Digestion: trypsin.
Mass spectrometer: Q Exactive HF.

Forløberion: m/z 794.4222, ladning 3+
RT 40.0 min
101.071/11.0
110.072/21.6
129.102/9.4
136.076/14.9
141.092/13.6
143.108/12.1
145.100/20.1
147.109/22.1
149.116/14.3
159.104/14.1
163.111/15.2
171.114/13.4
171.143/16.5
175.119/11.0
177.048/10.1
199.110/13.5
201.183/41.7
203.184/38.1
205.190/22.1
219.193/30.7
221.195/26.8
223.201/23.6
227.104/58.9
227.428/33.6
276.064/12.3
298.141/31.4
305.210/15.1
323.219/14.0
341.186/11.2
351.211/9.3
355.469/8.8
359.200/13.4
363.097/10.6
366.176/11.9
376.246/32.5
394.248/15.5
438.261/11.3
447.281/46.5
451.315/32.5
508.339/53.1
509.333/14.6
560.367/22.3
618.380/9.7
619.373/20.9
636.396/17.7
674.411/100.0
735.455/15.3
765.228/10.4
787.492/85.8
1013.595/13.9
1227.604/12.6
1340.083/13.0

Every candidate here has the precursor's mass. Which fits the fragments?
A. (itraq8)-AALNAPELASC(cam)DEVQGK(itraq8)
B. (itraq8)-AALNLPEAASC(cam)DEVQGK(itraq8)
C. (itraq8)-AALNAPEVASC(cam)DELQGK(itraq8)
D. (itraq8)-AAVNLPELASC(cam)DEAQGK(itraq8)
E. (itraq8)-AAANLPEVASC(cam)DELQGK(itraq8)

B.

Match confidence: confident
Peak labels:
101.071,imm. Q
305.210,whole tag
363.097,internal SC(cam)D
376.246,b1
447.281,b2
451.315,y1
508.339,y2
560.367,b3
618.380,y3-H2O
619.373,y3-NH3
636.396,y3
674.411,b4
735.455,y4
787.492,b5
1013.595,b7